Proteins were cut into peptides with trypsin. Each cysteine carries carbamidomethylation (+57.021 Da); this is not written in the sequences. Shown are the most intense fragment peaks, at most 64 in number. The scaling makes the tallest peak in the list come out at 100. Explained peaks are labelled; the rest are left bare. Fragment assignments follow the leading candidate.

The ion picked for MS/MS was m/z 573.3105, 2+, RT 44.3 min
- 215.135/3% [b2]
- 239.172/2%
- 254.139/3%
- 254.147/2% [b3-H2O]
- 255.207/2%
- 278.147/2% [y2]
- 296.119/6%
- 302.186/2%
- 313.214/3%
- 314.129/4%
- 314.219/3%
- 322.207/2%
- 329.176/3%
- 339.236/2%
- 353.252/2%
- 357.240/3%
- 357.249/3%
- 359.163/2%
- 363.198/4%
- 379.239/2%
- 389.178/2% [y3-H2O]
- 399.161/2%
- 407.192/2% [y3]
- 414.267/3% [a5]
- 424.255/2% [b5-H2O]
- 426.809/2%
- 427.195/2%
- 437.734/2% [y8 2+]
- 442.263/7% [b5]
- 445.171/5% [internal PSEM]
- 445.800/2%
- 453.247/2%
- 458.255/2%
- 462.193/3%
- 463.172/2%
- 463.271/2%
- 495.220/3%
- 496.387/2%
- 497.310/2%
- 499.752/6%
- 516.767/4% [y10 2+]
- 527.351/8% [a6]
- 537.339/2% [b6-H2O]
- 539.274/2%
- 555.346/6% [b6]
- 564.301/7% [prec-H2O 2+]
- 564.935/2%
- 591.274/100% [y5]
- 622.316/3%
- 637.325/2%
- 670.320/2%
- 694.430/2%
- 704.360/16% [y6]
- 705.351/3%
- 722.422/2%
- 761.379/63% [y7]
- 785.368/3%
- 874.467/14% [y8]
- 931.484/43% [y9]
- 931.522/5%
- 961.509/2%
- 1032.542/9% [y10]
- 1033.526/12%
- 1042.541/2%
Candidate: LTGLGLPSEMK
Certainty: 99%
Modified residues: none
Calculated monoisotopic mass: 1144.6162 Da
Matched intensity: 72%
Cleavages seen: 8 of 10
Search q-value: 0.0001
Neutral mass: 1144.606 Da